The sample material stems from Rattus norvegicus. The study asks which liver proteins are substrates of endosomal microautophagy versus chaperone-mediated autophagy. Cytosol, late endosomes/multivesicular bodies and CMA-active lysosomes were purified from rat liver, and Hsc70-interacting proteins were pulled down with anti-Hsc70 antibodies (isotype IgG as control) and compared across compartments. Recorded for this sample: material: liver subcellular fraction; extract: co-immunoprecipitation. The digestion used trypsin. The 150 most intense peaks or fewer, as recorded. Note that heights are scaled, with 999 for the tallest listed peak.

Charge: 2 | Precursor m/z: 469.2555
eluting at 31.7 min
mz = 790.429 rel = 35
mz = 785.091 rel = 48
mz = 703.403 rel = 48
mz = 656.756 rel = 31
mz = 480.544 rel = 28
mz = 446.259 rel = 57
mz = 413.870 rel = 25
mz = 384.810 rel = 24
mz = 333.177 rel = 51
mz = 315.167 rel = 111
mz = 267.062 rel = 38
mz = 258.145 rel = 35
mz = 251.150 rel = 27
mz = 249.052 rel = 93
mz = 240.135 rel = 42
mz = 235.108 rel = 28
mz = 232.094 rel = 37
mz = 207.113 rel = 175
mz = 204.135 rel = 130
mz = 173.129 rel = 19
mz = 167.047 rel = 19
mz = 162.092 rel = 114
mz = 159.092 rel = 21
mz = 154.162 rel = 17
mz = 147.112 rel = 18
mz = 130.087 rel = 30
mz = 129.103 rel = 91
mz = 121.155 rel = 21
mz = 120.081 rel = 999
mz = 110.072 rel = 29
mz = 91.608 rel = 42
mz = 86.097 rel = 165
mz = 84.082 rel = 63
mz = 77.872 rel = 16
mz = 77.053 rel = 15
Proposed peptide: FSGSLLEGK (confident)
Modified residues: none
Molecular formula: C42H68N10O14
Theoretical neutral mass: 936.4916 Da
Precursor error: +5.1 ppm
Share of listed intensity explained: 77%
Bond coverage: 6 of 8
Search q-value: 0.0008
Precursor neutral mass: 936.496 Da
Stretches of unproven order: G3-L5
Ions assigned:
* 84.082 = Imm-K-NH3
* 86.097 = Imm-L/I
* 120.081 = Imm-F
* 129.103 = y1-H2O+
* 130.087 = y1-NH3+
* 147.112 = y1+
* 204.135 = y2+
* 207.113 = a2+
* 232.094 = internal SGS
* 235.108 = b2+
* 240.135 = internal GSL-H2O
* 258.145 = internal GSL
* 315.167 = y3-H2O+
* 333.177 = y3+
* 446.259 = y4+
* 703.403 = y7+
* 790.429 = y8+